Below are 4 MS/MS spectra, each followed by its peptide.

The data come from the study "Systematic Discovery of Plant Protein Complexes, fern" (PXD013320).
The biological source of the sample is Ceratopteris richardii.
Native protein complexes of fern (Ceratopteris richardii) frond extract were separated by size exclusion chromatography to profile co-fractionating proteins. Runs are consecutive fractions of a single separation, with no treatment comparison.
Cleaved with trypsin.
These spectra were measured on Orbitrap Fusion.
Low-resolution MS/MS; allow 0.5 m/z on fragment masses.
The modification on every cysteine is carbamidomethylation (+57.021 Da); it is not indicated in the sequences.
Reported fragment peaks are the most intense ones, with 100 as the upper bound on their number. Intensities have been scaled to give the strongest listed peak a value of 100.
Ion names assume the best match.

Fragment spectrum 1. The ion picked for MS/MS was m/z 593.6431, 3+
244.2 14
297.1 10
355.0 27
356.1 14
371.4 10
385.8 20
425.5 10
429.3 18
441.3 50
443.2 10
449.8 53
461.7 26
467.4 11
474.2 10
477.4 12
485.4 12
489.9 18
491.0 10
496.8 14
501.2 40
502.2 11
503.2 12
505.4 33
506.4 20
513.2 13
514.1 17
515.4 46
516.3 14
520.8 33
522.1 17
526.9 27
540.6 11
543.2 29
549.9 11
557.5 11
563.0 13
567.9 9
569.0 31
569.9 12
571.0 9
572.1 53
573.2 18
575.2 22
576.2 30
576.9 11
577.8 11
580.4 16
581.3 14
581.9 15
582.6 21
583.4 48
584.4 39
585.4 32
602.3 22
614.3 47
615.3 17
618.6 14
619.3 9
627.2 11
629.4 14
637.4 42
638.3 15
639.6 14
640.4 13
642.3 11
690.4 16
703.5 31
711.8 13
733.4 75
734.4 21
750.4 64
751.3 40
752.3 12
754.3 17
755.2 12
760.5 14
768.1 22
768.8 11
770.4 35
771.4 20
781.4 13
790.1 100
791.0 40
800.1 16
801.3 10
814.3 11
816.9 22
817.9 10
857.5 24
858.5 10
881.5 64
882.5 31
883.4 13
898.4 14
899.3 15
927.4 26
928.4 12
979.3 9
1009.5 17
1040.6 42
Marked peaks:
637.4	y5
750.4	y6
881.5	y7
441.3	y7^2
1009.5	y8
505.4	y8^2
501.2	b4
602.3	b5
770.4	b7
385.8	b7^2
898.4	b8
449.8	b8^2
515.4	b9^2
572.1	b10^2
629.4	b11^2
760.5	b13^2
297.1	b3-18
816.9	b14^2 or y14-18^2
502.2	b4+i
638.3	y5+i
751.3	y6+i
771.4	b7+i
882.5	y7+i
Candidate sequences: {"KEGWTPAQMLDYVLK": 0.99}
Chemical formula: C82H127N19O23S; Share of listed intensity explained: 33%; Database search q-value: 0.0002; Source protein: Tyrosinase copper-binding domain-containing protein (KP509_03G064800, A0A8T2V7L2); Position in protein: 457-471; Observed mass: 1777.907 Da; Order taken from the database: K1-W4, P6-A7, Y12-V13, L14-K15

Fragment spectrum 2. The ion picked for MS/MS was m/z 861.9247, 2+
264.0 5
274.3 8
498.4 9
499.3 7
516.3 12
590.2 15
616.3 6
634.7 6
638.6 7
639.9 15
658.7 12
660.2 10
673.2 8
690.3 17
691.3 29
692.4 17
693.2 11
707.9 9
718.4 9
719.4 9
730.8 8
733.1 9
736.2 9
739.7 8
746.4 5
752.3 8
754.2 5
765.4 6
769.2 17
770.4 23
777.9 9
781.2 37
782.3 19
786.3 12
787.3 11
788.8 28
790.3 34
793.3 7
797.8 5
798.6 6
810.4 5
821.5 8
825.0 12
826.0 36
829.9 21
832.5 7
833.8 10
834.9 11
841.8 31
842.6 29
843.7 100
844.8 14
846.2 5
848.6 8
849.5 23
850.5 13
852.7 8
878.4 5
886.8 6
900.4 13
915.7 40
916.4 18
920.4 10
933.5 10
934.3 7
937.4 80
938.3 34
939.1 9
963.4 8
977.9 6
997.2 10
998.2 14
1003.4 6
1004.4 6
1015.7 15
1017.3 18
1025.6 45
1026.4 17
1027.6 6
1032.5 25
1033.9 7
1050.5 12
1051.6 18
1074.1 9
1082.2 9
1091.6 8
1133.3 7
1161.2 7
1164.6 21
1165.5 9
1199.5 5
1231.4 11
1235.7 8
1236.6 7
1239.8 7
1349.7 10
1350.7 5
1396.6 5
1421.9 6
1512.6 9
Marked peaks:
274.3	y2
590.2	y5
691.3	y6
790.3	y7
937.4	y8
1050.5	y9
1164.6	y10
1235.7	y11
1349.7	y12
673.2	b7
786.3	b8
933.5	b9
1032.5	b10
920.4	y8-17
769.2	b8-17
916.4	b9-17
1004.4	a10
938.3	y8+i
1165.5	y10+i
1236.6	y11+i
1350.7	y12+i
Candidate sequences: {"SSAQNANIFVTSNDVR": 0.99}
Chemical formula: C71H115N23O27; Share of listed intensity explained: 27%; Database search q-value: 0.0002; Source protein: Tyrosinase copper-binding domain-containing protein (KP509_03G064800, A0A8T2V7L2); Position in protein: 424-439; Observed mass: 1721.835 Da; Order taken from the database: S1-Q4, S12-D14, V15-R16

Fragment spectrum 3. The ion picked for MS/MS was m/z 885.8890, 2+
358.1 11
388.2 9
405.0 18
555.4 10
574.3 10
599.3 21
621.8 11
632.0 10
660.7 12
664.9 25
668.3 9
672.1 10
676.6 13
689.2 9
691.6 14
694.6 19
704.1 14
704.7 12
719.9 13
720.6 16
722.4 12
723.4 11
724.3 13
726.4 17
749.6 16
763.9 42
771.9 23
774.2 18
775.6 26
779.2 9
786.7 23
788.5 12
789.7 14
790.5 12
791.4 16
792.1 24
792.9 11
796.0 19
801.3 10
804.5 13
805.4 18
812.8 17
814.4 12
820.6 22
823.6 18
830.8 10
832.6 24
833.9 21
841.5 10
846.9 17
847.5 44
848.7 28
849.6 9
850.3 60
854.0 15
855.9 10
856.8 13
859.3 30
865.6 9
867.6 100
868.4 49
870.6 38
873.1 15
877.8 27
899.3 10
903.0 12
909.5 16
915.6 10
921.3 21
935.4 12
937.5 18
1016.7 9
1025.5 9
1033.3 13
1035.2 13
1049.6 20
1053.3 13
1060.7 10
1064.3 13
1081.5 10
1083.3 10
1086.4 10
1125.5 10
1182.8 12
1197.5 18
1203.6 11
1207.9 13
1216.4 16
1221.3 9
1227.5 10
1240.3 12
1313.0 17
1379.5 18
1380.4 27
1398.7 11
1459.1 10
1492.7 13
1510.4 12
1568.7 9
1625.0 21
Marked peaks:
574.3	y5
689.2	y6
921.3	y8
1049.6	y9
763.9	y14^2
820.6	y15^2
722.4	b7
850.3	b8
1197.5	b11
1492.7	b14-18
1379.5	y13 or b13-18
Candidate sequences: {"MLM[Oxidation]SGGEQMTDEALNK": 0.98}
Chemical formula: C70H119N19O28S3; Share of listed intensity explained: 14%; Source protein: Tyrosinase copper-binding domain-containing protein (KP509_03G064800, A0A8T2V7L2); Position in protein: 63-78; Observed mass: 1769.763 Da; Order taken from the database: M3-E7, M9-T10, E12-K16

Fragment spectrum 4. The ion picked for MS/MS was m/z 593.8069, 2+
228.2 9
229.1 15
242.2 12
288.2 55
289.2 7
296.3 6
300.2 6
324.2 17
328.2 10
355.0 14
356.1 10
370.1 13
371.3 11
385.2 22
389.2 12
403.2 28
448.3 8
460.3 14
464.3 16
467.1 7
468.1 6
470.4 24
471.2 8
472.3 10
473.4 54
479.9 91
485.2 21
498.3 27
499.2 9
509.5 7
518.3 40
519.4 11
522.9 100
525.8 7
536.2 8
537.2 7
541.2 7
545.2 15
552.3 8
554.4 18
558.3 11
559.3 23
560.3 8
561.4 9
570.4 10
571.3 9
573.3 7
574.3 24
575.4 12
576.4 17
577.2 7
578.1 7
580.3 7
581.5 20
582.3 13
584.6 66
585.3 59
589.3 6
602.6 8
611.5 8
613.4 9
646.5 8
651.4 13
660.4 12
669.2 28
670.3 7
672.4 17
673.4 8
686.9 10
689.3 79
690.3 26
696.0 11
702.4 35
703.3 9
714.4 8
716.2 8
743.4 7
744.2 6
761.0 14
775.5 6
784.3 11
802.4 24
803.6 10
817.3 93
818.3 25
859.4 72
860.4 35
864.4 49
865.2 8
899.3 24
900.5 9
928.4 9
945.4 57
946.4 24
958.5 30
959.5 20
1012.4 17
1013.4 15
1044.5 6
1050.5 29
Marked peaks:
288.2	y2
403.2	y3
518.3	y4
589.3	y5
702.4	y6
817.3	y7
945.4	y8
473.4	y8^2
1044.5	y9
522.9	y9^2
558.3	y10^2
242.2	b3
370.1	b4
485.2	b5
784.3	b8
899.3	b9
1012.4	b10
928.4	y8-17
467.1	b5-18
580.3	b6-18
584.6	p-18^2
519.4	y4+i
703.3	y6+i
818.3	y7+i
900.5	b9+i
946.4	y8+i
Candidate sequences: {"AAVQDIADDLR": 0.99}
Chemical formula: C49H83N15O19; Share of listed intensity explained: 38%; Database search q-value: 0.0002; Source protein: Tyrosinase copper-binding domain-containing protein (KP509_03G064800, A0A8T2V7L2); Position in protein: 178-188; Observed mass: 1185.599 Da; Order taken from the database: none